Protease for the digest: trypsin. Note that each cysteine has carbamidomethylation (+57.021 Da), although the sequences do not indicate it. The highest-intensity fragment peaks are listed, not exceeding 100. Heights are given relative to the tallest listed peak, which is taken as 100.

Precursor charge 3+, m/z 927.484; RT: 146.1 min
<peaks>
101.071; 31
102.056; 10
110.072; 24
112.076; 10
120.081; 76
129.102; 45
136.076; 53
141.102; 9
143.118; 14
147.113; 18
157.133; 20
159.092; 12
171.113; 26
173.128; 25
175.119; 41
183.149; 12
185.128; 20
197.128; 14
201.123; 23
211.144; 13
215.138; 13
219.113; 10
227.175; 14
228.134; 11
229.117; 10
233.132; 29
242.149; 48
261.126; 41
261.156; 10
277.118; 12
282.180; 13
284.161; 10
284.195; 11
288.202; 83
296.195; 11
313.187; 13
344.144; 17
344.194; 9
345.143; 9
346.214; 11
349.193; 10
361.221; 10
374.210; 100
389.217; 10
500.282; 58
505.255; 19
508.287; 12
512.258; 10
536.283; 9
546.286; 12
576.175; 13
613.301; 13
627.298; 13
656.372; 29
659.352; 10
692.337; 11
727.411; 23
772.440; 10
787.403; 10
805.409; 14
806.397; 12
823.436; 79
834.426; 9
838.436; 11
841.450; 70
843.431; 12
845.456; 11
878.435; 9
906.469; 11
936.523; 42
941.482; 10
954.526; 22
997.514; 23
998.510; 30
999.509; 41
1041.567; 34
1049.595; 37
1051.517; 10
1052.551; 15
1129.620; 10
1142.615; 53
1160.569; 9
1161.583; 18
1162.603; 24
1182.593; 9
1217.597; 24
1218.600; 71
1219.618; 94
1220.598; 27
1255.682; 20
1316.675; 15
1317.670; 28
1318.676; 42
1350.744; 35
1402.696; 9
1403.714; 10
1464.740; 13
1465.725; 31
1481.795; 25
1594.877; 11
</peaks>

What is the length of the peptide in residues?
A total of 24 residues.

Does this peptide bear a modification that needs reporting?
Yes; formylation on K20.

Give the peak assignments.
y1 175.119, y2 288.202, y4 500.282, y5 656.372, y6 727.411, y7 841.450, y8 954.526, y9 1041.567, y10 1142.615, b2 185.128, b3 313.187, b7 805.409, b10 1182.593, y7-H2O 823.436, y8-H2O 936.523, b7-H2O 787.403, b9-H2O 1051.517, a2 157.133, int IDD 344.144, int QTD 345.143, immonium Q 101.071, immonium Y 136.076

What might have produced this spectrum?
{"ALQTDYITYIDDLLTSINAK(fo)PDLR": "strong, 90%"}